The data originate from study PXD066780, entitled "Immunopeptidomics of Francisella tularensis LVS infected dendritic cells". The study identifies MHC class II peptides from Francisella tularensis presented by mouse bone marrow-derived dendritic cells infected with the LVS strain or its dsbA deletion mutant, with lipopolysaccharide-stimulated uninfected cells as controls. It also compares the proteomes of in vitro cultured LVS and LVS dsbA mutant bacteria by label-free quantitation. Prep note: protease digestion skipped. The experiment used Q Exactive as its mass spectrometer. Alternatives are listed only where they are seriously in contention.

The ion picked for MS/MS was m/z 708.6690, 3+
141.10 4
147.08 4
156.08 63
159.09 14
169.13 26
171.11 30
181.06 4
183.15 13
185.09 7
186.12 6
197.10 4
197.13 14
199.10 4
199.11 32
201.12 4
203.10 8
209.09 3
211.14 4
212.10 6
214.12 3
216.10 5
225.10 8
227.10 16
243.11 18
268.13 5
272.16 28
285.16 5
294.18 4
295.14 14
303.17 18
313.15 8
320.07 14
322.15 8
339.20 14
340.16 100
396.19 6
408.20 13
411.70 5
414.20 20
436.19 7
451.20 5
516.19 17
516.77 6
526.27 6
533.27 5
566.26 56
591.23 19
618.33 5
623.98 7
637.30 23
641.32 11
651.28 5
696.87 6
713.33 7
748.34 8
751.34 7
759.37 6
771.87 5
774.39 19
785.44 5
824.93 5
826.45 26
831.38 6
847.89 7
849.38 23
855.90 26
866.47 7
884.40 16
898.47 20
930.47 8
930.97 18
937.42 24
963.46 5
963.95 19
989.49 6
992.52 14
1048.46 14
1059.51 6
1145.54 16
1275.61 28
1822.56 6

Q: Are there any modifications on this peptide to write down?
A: No.

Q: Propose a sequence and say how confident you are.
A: {"TPSQPNSHPIQWNAPEPSH": "99%"}

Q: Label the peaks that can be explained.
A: 156.08 is y1; 159.09 is immonium W; 171.11 is a2; 183.15 is int. PI-CO; 185.09 is int. PS; 199.11 is b2; 209.09 is int. PE-H2O; 211.14 is int. PI; 212.10 is int. PN; 216.10 is int. SQ; 225.10 is y2-H2O; 227.10 is int. PE; 243.11 is y2; 268.13 is b3-H2O; 295.14 is int. PSQ-H2O; 313.15 is int. PSQ; 322.15 is y3-H2O; 339.20 is int. PIQ; 340.16 is y3; 396.19 is b4-H2O; 414.20 is b4; 436.19 is int. PNSH; 451.20 is y4-H2O; 566.26 is y5; 637.30 is y6; 751.34 is y7; 831.38 is b8-H2O; 849.38 is b8; 855.90 is y15²⁺; 884.40 is b16-NH3²⁺; 937.42 is y8; 1048.46 is y9-NH3; 1275.61 is y11

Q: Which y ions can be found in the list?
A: y1, y2, y3, y5, y6, y7, y8, y11 and y15.

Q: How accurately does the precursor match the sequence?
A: Calc. m/z 708.6680, error +1.5 ppm.

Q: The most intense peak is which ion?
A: You are looking at y3 at m/z 340.16, which corresponds to the last 3 residues (PSH), charge 1+.